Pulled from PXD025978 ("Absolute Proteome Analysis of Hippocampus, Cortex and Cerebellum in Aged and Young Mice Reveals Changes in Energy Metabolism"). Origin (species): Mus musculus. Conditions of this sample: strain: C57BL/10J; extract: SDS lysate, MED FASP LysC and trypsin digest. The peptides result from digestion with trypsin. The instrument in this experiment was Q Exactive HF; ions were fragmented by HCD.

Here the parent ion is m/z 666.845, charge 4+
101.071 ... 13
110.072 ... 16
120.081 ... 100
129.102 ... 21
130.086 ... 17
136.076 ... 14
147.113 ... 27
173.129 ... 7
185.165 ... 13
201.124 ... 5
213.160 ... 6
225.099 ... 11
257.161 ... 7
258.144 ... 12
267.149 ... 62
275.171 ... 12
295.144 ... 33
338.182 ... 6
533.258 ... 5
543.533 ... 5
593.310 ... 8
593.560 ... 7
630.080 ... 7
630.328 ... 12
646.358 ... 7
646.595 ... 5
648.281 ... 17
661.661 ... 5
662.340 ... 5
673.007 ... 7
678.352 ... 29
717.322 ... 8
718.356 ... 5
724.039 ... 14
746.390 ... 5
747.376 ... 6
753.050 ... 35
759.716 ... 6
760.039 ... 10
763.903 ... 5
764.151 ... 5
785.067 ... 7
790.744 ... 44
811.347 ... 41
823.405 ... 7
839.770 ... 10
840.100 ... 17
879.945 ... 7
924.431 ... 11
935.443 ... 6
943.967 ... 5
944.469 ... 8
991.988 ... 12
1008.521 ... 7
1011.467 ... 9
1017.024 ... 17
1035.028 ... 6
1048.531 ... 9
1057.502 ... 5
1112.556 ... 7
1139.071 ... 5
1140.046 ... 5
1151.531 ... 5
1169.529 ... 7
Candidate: FFLSHPSYRHLADRMGTPYLQK
Est. probability: 0.90
Close rivals: none
Chemical formula: C123H182N34O31S
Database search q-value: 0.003
From protein: Dynamin-1 (Dnm1, P39053)
Position in protein: 258-279
Protein's organism: Mus musculus
Order not fixed by the main ion series: P6-T17, P18-Y19
Fragment assignments: 147.113 = y1 | 275.171 = y2 | 1017.024 = y17++ | 678.352 = y17+++ | 724.039 = y18+++ | 753.050 = y19+++ | 790.744 = y20+++ | 593.310 = y20++++ | 839.770 = y21+++ | 630.080 = y21++++ | 295.144 = b2 | 673.007 = b17+++ | 1139.071 = b19++ | 759.716 = b19+++ | 840.100 = b21+++ | 129.102 = y1-H2O | 130.086 = y1-NH3 | 257.161 = y2-H2O | 258.144 = y2-NH3 | 1008.521 = y17-NH3++ | 1048.531 = b18-H2O++ | 267.149 = a2 | 662.340 = prec-H2O++++ | 173.129 = int(LS-CO) | 201.124 = int(LS) | 225.099 = int(SH) | 338.182 = int(LSH) | 101.071 = immonium Q | 110.072 = immonium H | 120.081 = immonium F | 136.076 = immonium Y | 593.560 = y20++++ iso1 | 630.328 = y21++++ iso1